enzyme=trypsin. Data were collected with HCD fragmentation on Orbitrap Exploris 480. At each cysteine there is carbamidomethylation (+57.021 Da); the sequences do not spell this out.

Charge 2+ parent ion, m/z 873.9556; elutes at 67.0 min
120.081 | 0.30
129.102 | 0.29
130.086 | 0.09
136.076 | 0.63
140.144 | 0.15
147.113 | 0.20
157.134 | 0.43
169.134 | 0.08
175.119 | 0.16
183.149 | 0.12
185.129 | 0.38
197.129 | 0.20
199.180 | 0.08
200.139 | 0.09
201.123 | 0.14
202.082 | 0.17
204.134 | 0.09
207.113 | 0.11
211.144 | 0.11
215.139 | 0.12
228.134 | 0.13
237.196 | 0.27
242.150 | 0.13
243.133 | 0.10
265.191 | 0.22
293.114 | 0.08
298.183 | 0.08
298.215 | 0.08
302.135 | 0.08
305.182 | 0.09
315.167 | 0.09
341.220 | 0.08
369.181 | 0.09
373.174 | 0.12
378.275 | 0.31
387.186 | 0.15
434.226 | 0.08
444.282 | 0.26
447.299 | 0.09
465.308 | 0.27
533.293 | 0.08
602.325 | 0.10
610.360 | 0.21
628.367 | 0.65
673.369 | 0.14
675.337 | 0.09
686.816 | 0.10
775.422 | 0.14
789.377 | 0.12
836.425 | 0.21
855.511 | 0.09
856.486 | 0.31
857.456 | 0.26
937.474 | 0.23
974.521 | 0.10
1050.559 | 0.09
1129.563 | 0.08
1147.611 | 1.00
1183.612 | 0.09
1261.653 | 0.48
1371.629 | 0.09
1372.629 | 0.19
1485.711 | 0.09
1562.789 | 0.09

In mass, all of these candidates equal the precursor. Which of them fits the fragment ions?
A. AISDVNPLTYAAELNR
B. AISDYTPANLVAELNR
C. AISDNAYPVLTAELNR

Selected: A, AISDVNPLTYAAELNR.

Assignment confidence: 99%
Peak annotations:
175.119 y1 +R
602.325 y5
673.369 y6 +A
836.425 y7 +Y
937.474 y8 +T
1050.559 y9 +L
1147.611 y10 +P
1261.653 y11 +N
1562.789 y14 +SDV
185.129 b2 +AI
387.186 b4 +SD
369.181 b4-H2O
157.134 a2
302.135 internal-SDV
136.076 Y immonium